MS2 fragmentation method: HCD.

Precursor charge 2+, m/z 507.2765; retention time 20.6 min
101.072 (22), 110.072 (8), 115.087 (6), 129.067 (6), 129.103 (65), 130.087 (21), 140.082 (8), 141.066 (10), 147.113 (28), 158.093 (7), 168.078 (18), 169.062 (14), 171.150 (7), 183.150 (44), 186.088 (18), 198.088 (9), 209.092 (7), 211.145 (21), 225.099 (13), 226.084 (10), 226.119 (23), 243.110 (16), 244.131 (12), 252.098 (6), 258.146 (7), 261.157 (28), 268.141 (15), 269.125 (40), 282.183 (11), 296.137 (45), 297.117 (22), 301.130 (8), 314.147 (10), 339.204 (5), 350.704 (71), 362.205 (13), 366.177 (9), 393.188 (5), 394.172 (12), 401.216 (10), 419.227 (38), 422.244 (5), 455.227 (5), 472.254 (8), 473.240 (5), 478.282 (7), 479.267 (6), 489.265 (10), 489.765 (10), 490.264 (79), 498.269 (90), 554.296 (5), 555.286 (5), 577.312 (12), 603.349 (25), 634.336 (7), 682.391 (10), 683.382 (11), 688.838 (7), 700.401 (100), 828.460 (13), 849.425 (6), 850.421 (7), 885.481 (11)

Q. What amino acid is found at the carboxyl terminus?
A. K = lysine.

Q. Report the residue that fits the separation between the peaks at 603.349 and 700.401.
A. The step is 97.052; proline (P) has residue mass 97.053 and matches it.

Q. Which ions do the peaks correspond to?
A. 147.113 y1+ +K, 261.157 y2+ +N, 362.205 y3+ +T, 419.227 y4+ +G, 490.264 y5+ +A, 603.349 y6+ +L, 700.401 y7+ +P, 350.704 y7++, 828.460 y9+ +GA, 885.481 y10+ +G, 186.088 b2+ +QG, 243.110 b3+ +G, 314.147 b4+ +A, 129.103 y1-H2O+, 130.087 y1-NH3+, 244.131 y2-NH3+, 401.216 y4-H2O+, 472.254 y5-H2O+, 473.240 y5-NH3+, 682.391 y7-H2O+, 168.078 b2-H2O+, 169.062 b2-NH3+, 225.099 b3-H2O+, 226.084 b3-NH3+, 296.137 b4-H2O+, 297.117 b4-NH3+, 393.188 b5-H2O+, 394.172 b5-NH3+, 577.312 b7-H2O+, 634.336 b8-H2O+, 849.425 b10-H2O+, 101.072 a1+, 158.093 a2+, 498.269 precursor-H2O++, 129.067 int GA, 183.150 int PL-CO, 211.145 int PL, 226.119 int GAP, 282.183 int APL, 339.204 int GAPL, 554.296 int PLAGTN

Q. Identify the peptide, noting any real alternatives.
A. QGGAPLAGTNK (confidence 99%)

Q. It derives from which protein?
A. Fructose-bisphosphate aldolase B (ALDOB, P05062), residues 111 to 121.

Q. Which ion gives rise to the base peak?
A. m/z 700.401 corresponds to y7+, i.e. the last 7 residues (PLAGTNK), charge 1+.

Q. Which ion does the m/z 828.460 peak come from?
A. Assignment for m/z 828.460: y9+, i.e. the last 9 residues (GAPLAGTNK), charge 1+.

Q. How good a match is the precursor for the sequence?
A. m/z calculated: 507.2724. Resulting error: +8.2 ppm.